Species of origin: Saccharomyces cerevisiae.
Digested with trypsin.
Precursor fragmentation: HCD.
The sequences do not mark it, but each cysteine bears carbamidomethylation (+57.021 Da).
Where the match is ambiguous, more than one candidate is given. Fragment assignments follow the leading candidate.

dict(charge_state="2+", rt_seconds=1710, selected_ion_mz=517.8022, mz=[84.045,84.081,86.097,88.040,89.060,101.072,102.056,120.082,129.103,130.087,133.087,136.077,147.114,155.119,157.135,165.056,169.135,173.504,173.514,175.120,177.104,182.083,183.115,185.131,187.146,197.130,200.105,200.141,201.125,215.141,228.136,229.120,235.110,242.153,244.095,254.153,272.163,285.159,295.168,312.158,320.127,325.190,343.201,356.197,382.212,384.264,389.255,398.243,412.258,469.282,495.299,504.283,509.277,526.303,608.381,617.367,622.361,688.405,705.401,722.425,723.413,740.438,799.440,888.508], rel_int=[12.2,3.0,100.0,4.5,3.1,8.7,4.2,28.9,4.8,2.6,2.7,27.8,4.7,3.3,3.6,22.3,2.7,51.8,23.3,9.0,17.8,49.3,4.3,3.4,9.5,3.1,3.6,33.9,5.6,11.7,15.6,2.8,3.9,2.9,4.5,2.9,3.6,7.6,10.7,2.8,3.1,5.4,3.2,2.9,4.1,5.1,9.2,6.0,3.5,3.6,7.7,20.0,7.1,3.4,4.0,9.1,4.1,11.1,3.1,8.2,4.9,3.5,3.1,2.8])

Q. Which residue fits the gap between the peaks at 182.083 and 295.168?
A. The gap amounts to 113.085; the matching residue is leucine or isoleucine (L/I) at residue mass 113.084.

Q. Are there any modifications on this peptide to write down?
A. No, there is none to report.

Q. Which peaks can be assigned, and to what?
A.
| m/z | ion |
|---|---|
| 182.083 | y1+ +Y |
| 295.168 | y2+ +L |
| 228.136 | b2+ +NI |
| 285.159 | b3+ +G |
| 398.243 | b4+ +L |
| 469.282 | b5+ +A |
| 526.303 | b6+ +G |
| 740.438 | b8+ +LT |
| 509.277 | b6-NH3+ |
| 622.361 | b7-NH3+ |
| 722.425 | b8-H2O+ |
| 723.413 | b8-NH3+ |
| 200.141 | a2+ |
| 157.135 | int LA-CO |
| 185.131 | int LA |
| 187.146 | int LT-CO |
| 197.130 | int LT-H2O |
| 215.141 | int LT |
| 242.153 | int GLA |
| 254.153 | int GLT-H2O |
| 272.163 | int GLT |
| 343.201 | int AGLT |
| 86.097 | Imm-L/I |
| 136.077 | Imm-Y |

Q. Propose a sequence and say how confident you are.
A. NIGLAGLTLY [0.99]